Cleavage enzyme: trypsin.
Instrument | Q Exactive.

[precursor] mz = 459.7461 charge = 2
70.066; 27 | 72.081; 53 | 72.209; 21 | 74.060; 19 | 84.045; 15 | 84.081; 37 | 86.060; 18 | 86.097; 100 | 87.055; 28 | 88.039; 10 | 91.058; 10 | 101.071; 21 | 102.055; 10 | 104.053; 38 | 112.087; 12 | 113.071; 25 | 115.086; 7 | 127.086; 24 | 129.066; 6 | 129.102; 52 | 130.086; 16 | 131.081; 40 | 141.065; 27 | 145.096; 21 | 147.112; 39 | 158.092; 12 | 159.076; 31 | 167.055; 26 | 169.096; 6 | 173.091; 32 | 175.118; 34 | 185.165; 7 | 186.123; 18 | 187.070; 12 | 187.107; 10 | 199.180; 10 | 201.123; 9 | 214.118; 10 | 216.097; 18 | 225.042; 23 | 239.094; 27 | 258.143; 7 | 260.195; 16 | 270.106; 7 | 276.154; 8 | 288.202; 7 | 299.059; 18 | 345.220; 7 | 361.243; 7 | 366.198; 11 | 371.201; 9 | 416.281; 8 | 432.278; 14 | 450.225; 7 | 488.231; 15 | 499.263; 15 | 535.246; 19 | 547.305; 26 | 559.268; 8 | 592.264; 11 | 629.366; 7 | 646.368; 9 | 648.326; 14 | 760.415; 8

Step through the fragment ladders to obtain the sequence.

Precursor: m/z 459.7461; charge: 2+; neutral mass: 917.478 Da.

y series, C-terminal residue first, counted from water plus a proton (19.018):
y1 147.112: +128.094 = K
y2 260.195: +113.083 = L/I
y3 361.243: +101.048 = T
y4 432.278: +71.035 = A
y5 547.305: +115.027 = D
y6 646.368: +99.063 = V
y7 760.415: +114.047 = N
Step from the final y ion to the whole peptide (MH+): 158.07 = perhaps A + S, or G + T (order unknown)

Putting the steps together: (158.07 Da)NVDATLK. This is not a full sequence. I and L are not distinguished.

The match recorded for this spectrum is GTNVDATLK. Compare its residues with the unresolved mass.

GT weighs 158.069, for the gap of 158.07.
The peptide's calculated mass is 917.482 Da.

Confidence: 0.99
Fragment matches:
imm. V: 72.081
imm. T: 74.060
imm. K-NH3: 84.081
imm. L/I: 86.097
imm. N: 87.055
imm. D: 88.039
y1-H2O: 129.102
y1-NH3: 130.086
a2: 131.081
b2-H2O: 141.065
y1: 147.112
b2: 159.076
y2: 260.195
y3: 361.243
y4: 432.278
y5: 547.305
y6: 646.368
y7: 760.415